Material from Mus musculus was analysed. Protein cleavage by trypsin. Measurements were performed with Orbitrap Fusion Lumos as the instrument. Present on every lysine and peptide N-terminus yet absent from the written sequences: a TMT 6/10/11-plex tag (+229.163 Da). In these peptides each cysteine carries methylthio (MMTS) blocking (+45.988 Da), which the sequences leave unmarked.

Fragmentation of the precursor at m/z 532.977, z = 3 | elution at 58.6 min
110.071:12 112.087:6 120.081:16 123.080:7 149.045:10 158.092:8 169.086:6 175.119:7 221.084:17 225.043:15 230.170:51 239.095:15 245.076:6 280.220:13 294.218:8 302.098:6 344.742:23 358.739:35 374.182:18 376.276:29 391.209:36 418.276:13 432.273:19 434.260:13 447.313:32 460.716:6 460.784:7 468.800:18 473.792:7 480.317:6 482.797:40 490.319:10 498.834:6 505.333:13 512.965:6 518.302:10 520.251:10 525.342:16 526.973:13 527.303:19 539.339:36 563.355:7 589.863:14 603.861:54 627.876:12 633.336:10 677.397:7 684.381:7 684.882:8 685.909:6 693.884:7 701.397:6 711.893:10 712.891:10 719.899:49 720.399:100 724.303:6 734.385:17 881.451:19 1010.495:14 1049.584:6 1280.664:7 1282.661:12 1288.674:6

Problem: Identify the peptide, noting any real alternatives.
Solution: KEFTLEFS[Dehydrated]R
Est. probability: 90%
Other possibilities: nothing close

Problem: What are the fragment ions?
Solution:
112.09 → immonium R-NH3
120.08 → immonium F
158.09 → y1-NH3+
175.12 → y1+
230.17 → intact tag
294.22 → b1++
358.74 → b2++
374.18 → y3-NH3+
391.21 → y3+
432.27 → b3++
473.79 → b4-H2O++
482.80 → b4++
520.25 → y4+
526.97 → prec-H2O+++
527.30 → prec-NH3+++
539.34 → b5++
603.86 → b6++
633.34 → y5+
677.40 → b7++
734.39 → y6+
881.45 → y7+
1010.50 → y8+

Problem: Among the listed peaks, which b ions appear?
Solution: b1, b2, b3, b4, b5, b6 and b7.

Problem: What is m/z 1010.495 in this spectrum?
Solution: Identity of m/z 1010.495: y8+ - the last 8 residues (EFTLEFSR), charge 1+.